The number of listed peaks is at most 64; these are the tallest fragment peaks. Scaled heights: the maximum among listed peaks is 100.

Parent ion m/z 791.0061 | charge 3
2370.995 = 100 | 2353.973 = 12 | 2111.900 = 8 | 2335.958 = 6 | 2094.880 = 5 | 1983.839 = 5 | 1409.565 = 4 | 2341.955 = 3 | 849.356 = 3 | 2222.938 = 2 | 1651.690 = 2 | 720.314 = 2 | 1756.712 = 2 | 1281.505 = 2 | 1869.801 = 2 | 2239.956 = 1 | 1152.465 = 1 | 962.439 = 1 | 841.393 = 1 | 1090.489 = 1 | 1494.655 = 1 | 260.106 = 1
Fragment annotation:
- y(6), 720.314
- y(7), 849.356
- y(8), 962.439
- y(9), 1090.489
- y(14), 1756.712
- y(15), 1869.801
- y(16), 1983.839
- y(17), 2111.900
- y(18), 2239.956
- b(2), 260.106
- b(9), 1152.465
- b(10), 1281.505
- b(11), 1409.565
- b(13), 1651.690
- y(17)-NH3, 2094.880
- y(18)-NH3, 2222.938
- p, 2370.995
Proposed peptide: MQQNIQELEEQLEEEESAR, carrying a calcium ion in place of two protons (+37.947 Da) at an undetermined site
Estimated confidence: 0.90
Taxon: Homo sapiens | Precursor neutral mass: 2369.996 Da

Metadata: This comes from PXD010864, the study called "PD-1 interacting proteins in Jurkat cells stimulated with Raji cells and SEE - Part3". Derived from Homo sapiens. The peptides result from digestion with trypsin. Spectra were acquired on Orbitrap Fusion Lumos. Fragments with a clear isotope pattern were recalculated as singly charged ions.